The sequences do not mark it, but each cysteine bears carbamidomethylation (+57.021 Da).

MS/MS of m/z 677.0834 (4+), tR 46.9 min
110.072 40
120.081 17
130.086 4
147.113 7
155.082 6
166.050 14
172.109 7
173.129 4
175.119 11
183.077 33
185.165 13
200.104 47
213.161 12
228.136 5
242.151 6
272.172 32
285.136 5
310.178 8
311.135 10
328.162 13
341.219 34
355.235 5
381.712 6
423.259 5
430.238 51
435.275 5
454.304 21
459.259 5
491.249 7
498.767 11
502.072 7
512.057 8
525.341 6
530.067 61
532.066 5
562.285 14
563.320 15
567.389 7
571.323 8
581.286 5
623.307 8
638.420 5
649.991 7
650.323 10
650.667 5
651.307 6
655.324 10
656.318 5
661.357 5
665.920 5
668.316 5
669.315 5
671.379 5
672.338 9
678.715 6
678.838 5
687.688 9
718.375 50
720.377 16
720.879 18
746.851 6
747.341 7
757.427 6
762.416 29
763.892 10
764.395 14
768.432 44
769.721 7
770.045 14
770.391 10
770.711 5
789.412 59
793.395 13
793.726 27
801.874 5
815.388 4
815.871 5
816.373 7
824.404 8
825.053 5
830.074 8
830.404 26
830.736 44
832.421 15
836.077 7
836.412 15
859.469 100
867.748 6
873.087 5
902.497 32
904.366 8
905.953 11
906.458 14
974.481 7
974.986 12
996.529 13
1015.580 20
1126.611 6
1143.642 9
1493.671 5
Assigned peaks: y1+ +R = 175.119; y3+ +FI = 435.275; y6+ +PTE = 762.416; y6++ = 381.712; y7+ +P = 859.469; y7++ = 430.238; y8+ +H = 996.529; y8++ = 498.767; y12++ = 720.377; y13++ +S = 763.892; y14++ +H = 832.421; y15++ +F = 905.953; y16++ +H = 974.481; y16+++ = 649.991; y17+++ +I = 687.688; y20+++ +AMD = 793.395; y21+++ +Q = 836.077; b2+ +AQ = 200.104; b3+ +Q = 328.162; b2-NH3+ = 183.077; b3-NH3+ = 311.135; a2+ = 172.109; internal TEFI = 491.249; internal PAFQH = 581.286; immonium H = 110.072; immonium F = 120.081; y16+++ isotope = 650.323; y12++ isotope = 720.879; y13++ isotope = 764.395; y20+++ isotope = 793.726; y21+++ isotope = 836.412; y15++ isotope = 906.458; y16++ isotope = 974.986
Best hit: AQQAMDIHFHSPAFQHPPTEFIR
Assignment confidence: 99%
Modifications: none
Formula: C123H177N35O33S
Calculated mass: 2704.2969 Da
Error: +2.8 ppm
Bonds covered: 13 of 22
Protein: Clusterin (CLU, P10909)
Location: 254-276
Species: Homo sapiens
Order not fixed by the main ion series: A1-Q2, A4-D6, P12-Q15, P18-E20, F21-I22

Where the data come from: The sample material stems from Homo sapiens. The experiment used HCD for fragmentation.